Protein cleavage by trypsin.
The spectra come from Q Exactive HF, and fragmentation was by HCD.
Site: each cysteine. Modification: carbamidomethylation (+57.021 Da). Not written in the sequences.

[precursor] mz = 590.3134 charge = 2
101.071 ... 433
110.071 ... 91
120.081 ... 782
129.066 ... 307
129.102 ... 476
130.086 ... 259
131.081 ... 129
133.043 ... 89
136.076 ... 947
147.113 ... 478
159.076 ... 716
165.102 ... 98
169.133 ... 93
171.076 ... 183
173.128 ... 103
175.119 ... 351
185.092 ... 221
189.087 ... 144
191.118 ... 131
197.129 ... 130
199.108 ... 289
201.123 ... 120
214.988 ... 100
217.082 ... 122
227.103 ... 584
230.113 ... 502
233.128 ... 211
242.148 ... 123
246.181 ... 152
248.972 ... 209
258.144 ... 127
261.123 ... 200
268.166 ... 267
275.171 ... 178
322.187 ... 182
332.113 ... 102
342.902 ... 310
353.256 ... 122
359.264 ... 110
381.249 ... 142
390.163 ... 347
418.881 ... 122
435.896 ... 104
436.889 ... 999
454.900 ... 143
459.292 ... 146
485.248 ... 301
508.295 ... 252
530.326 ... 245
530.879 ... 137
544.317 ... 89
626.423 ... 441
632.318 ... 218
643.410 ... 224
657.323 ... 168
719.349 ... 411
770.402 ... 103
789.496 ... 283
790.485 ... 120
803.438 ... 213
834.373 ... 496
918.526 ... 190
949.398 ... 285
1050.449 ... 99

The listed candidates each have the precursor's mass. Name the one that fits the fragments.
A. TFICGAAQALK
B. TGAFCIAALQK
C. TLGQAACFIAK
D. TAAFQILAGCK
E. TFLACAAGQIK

Chosen: B (TGAFCIAALQK). The number of matched b and y ions is 3 for A, 8 for B, 1 for C, 1 for D and 1 for E.

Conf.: 99%
Annotated peaks: 101.071 is immonium Q, 120.081 is immonium F, 129.102 is y1-H2O, 130.086 is y1-NH3, 131.081 is a2, 133.043 is immonium C(cam), 147.113 is y1, 159.076 is b2, 230.113 is b3, 258.144 is y2-NH3, 275.171 is y2, 459.292 is y4, 530.326 is y5, 643.410 is y6, 803.438 is y7